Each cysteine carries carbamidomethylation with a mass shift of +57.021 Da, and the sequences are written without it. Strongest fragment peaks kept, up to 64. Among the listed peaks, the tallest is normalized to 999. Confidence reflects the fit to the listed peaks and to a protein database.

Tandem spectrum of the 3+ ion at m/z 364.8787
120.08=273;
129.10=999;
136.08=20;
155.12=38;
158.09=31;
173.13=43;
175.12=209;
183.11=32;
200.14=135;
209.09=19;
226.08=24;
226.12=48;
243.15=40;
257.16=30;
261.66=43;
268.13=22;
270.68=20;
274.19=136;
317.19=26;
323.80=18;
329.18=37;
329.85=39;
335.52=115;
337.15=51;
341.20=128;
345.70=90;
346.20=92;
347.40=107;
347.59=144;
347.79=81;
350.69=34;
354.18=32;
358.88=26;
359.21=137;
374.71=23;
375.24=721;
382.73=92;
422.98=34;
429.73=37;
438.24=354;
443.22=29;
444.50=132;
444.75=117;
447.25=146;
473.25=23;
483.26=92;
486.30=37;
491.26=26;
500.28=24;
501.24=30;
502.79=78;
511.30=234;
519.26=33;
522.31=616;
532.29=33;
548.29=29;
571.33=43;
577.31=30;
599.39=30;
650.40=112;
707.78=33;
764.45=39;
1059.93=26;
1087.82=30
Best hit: AKENKFTVR (almost certain, 99%)
Molecular formula: C48H81N15O14; Monoisotopic mass: 1091.6087 Da; Matched intensity: 58%; Protein: V-type proton ATPase subunit C 2 (ATP6V1C2, Q8NEY4); Residues: 240-248; Organism: Homo sapiens
Peak assignments: 120.08 is immonium F, 158.09 is y1-NH3, 175.12 is y1, 183.11 is b2-NH3, 200.14 is b2, 243.15 is internal NK, 257.16 is y2-NH3, 261.66 is y4^2, 274.19 is y2, 317.19 is y5-NH3^2, 329.18 is b3, 341.20 is y8^3, 350.69 is b6-H2O^2, 358.88 is parent-H2O^3, 359.21 is parent-NH3^3, 375.24 is y3, 382.73 is y6^2, 438.24 is y7-H2O^2, 443.22 is b4, 447.25 is y7^2, 491.26 is internal NKFT, 500.28 is internal KENK, 502.79 is y8-NH3^2, 511.30 is y8^2, 519.26 is internal ENKF, 522.31 is y4, 571.33 is b5, 650.40 is y5, 764.45 is y6

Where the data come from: The sample derives from Homo sapiens. Enzyme used for proteolysis: trypsin. Which fragmentation method? HCD.